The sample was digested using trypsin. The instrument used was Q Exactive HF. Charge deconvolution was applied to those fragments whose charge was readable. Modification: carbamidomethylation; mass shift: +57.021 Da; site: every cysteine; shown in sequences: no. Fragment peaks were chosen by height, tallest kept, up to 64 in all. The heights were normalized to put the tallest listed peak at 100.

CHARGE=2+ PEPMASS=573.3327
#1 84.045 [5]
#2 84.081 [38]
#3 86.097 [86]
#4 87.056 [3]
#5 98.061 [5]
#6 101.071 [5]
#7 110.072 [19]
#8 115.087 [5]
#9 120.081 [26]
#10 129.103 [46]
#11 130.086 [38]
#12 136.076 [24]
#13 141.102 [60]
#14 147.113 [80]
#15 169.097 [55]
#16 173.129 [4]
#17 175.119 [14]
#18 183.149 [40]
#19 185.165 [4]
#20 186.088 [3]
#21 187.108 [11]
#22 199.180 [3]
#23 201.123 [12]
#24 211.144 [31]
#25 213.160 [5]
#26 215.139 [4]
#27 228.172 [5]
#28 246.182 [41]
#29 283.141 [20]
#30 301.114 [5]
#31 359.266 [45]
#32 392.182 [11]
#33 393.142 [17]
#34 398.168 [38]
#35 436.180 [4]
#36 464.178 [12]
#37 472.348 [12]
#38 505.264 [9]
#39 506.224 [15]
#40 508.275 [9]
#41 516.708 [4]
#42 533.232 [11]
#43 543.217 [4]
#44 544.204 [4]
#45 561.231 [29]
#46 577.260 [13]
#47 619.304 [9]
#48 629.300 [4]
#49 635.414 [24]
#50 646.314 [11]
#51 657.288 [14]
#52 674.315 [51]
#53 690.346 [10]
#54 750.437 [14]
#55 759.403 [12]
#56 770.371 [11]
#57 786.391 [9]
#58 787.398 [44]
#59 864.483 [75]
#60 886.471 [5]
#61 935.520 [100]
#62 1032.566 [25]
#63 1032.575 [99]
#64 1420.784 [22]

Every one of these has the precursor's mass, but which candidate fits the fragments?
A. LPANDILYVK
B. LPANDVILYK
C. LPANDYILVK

The peptide is LPANDYILVK (C). Matched b and y ions by option: 8 for A, 7 for B and 12 for C.

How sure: 99%
Annotation: 84.081 imm. K-NH3; 86.097 imm. L/I; 87.056 imm. N; 129.103 y1-H2O; 130.086 y1-NH3; 136.076 imm. Y; 141.102 internal PA-CO; 147.113 y1; 169.097 internal PA; 183.149 a2; 185.165 internal LV-CO; 186.088 internal AN; 211.144 b2; 213.160 internal LV; 228.172 y2-H2O; 246.182 y2; 283.141 internal PAN; 301.114 internal AND; 359.266 y3; 392.182 internal DYI; 393.142 internal NDY; 398.168 internal PAND; 464.178 internal ANDY; 472.348 y4; 505.264 internal DYIL; 506.224 internal NDYI; 508.275 y9-NH3^2; 561.231 internal PANDY; 635.414 y5; 657.288 b6-NH3; 674.315 b6; 750.437 y6; 759.403 a7; 770.371 b7-NH3; 787.398 b7; 864.483 y7; 935.520 y8; 1032.575 y9